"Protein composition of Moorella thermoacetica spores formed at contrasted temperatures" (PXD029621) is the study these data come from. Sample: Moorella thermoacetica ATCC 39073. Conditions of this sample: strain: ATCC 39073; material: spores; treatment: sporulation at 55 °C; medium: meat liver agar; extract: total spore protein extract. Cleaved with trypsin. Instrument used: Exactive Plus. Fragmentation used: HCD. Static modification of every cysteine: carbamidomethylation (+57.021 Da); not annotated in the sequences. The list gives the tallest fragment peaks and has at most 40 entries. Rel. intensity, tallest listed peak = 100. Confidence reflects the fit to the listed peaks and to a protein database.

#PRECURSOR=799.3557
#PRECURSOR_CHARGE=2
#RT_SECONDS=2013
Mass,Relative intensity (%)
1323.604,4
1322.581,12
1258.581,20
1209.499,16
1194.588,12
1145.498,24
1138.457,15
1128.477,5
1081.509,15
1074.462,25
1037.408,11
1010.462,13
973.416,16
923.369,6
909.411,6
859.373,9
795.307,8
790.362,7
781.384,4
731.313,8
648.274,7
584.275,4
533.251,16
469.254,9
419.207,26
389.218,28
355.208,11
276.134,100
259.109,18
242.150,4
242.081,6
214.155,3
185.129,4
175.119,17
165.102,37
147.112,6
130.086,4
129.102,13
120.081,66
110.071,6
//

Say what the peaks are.
y1 at 175.119, y3 at 419.207, y4 at 533.251, y5 at 648.274, y6 at 795.307, y7 at 923.369, y8 at 1037.408, y9 at 1138.457, y10 at 1209.499, y11 at 1322.581, b2 at 276.134, b3 at 389.218, y3-CH4SO at 355.208, y4-CH4SO at 469.254, y5-CH4SO at 584.275, y6-CH4SO at 731.313, y7-CH4SO at 859.373, y8-CH4SO at 973.416, y9-CH4SO at 1074.462, y10-CH4SO at 1145.498, y11-CH4SO at 1258.581, b2-NH3 at 259.109, int LA at 185.129, int QL-CO at 214.155, int QL at 242.150, imm(F) at 120.081

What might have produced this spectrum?
- FQLATNQM(+15.99)DNPM(+15.99)R	high

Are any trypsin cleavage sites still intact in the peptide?
There are none.

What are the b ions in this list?
b2 and b3.

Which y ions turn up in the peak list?
y1, y3, y4, y5, y6, y7, y8, y9, y10 and y11.

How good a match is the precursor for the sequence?
The calculated m/z equals 799.3585; accordingly, the error equals -3.5 ppm.